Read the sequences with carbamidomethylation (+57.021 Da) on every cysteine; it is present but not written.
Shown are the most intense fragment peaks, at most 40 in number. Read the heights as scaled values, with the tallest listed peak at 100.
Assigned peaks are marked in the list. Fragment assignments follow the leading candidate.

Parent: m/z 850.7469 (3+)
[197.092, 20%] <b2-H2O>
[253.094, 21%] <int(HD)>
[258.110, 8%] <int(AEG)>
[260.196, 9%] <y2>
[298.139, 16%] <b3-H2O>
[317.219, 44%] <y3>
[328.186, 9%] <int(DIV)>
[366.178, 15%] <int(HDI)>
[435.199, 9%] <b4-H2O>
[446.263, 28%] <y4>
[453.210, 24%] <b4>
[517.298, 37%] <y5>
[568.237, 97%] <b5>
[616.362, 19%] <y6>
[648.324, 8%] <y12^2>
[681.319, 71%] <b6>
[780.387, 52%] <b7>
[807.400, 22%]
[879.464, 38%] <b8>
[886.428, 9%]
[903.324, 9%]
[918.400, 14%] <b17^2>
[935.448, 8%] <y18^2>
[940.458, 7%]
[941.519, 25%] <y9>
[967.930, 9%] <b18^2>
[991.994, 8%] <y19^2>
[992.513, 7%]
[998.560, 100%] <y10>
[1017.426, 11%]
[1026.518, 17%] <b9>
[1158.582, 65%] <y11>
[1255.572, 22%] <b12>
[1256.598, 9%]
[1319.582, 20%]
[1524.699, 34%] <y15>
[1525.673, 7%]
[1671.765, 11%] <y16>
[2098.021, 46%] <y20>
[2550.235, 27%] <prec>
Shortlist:
1) (+42.01)-ATTHDIVVFGGDHCGPEVVAEGIK (prob. 99%)
Chemical formula: C111H172N30O37S
Theoretical neutral mass: 2549.2220 Da
Matched intensity: 90%
Cleavages seen: 16 of 23
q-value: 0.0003
Measured neutral mass: 2549.219 Da
Order taken from the database: A1-H4, G10-D12, P16-E17, I23-K24

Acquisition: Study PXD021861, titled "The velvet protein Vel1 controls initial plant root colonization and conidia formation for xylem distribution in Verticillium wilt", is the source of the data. Sample organism: Verticillium dahliae JR2. Experimental condition: strain: JR2; material: mycelium; medium: potato dextrose medium; time: 72 h growth; extract: GFP-Trap affinity pull-down. The protein sample was treated with trypsin for digestion. The instrument in this experiment was Q Exactive HF. Multiply charged fragments may be listed at their singly charged m/z, since the data were charge-deconvoluted.